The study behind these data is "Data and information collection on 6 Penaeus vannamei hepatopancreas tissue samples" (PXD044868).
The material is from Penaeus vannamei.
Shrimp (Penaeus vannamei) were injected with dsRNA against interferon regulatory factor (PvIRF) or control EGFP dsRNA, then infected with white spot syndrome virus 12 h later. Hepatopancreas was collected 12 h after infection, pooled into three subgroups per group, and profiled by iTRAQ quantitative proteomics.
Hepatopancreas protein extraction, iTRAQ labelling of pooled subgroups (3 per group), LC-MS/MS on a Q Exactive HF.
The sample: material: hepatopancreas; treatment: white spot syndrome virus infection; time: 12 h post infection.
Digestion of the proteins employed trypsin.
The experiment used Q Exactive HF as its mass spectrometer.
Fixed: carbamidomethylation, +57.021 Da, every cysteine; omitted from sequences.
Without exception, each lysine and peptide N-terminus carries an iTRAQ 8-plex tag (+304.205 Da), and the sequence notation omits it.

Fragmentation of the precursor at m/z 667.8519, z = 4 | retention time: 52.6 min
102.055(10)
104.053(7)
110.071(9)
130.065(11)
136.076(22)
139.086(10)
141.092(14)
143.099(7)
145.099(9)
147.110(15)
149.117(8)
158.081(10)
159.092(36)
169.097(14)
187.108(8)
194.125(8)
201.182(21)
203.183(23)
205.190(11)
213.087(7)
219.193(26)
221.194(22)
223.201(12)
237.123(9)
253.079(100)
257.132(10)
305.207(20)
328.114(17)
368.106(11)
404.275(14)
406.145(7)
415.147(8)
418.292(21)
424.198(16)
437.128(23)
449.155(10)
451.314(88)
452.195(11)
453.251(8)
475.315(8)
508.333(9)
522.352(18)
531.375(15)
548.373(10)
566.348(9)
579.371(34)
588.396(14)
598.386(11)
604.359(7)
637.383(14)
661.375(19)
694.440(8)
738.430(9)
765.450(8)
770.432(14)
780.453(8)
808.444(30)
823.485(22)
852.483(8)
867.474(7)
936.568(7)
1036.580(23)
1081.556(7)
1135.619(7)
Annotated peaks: y1+ +K (451.314); y2+ +A (522.352); y3+ +G (579.371); y4+ +W (765.450); y5+ +S (852.483); b1+ +V (404.275); b2+ +A (475.315); b3+ +E (604.359); b4+ +G (661.375); b5+ +F (808.444); y6-H2O++ (453.251); a5+ (780.453); PDD internal (328.114); immonium E (102.055); immonium M (104.053); immonium W (159.092)
Peptide matches:
#1 VAEGFPMVVSPDDPASWGAK, 0.99
Molecular formula: C107[13C]14H186N28[15N]2O35S; Monoisotopic mass: 2667.3828 Da; Precursor error: -1.6 ppm; Intensity explained: 31%; Cleavages seen: 10 of 19; Protein match: Adenosine deaminase (C7M84_016424, A0A3R7LX68); Residues: 243-262; Species: Penaeus vannamei; Neutral mass: 2667.378 Da; Termini: one end was not made by the enzyme; Residues the ladder does not order: P6-A15